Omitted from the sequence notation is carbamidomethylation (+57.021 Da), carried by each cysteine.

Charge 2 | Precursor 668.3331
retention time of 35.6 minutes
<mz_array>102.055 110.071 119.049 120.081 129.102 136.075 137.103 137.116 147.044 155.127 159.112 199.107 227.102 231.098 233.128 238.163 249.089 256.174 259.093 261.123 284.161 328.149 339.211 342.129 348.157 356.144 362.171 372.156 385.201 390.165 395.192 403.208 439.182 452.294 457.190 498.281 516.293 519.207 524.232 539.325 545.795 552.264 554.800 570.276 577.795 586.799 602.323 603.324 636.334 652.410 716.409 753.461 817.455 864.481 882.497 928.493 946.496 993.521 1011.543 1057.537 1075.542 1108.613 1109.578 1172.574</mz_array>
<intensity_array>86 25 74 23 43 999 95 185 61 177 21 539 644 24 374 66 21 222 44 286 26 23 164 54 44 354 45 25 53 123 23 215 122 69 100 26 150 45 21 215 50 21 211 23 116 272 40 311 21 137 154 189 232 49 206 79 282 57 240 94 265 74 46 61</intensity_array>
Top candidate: YPEETLSLM(ox)TK(+8)
Confidence: 99%
Other contenders: nothing close
Modified residues: oxidation on M9 and a heavy SILAC label on K11; Error: -0.2 ppm; Source protein: DNA-dependent protein kinase catalytic subunit (PRKDC, P78527); Measured neutral mass: 1334.652 Da; Order not fixed by the main ion series: none
Peak labels: {"155.127": "y1", "256.174": "y2", "403.208": "y3", "516.293": "y4", "603.324": "y5", "716.409": "y6", "817.455": "y7", "946.496": "y8", "1075.542": "y9", "586.799": "y10^2+", "261.123": "b2", "390.165": "b3", "519.207": "b4", "137.116": "y1-H2O", "238.163": "y2-H2O", "339.211": "y3-CH4SO", "385.201": "y3-H2O", "452.294": "y4-CH4SO", "498.281": "y4-H2O", "539.325": "y5-CH4SO", "652.410": "y6-CH4SO", "753.461": "y7-CH4SO", "882.497": "y8-CH4SO", "928.493": "y8-H2O", "1011.543": "y9-CH4SO", "1057.537": "y9-H2O", "554.800": "y10-CH4SO^2+", "577.795": "y10-H2O^2+", "372.156": "b3-H2O", "233.128": "a2", "362.171": "a3", "636.334": "p-CH4SO^2+", "199.107": "internal PE-CO", "227.102": "internal PE", "231.098": "internal ET", "249.089": "internal M(ox)T", "259.093": "internal EE", "348.157": "internal SLM(ox)", "356.144": "internal PEE", "457.190": "internal PEET", "570.276": "internal PEETL", "102.055": "immonium E", "136.075": "immonium Y"}

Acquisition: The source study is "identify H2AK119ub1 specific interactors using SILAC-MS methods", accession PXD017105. The sample was prepared from Homo sapiens. Sample conditions: strain: HEK293T; material: nuclear extract pull-down; extract: mononucleosome pull-down, in-gel digest; bait: H2AK119ub1 mononucleosome and unmodified H2A mononucleosome mixed. Protein cleavage by trypsin. Fragment spectra were generated by HCD and measured on Q Exactive.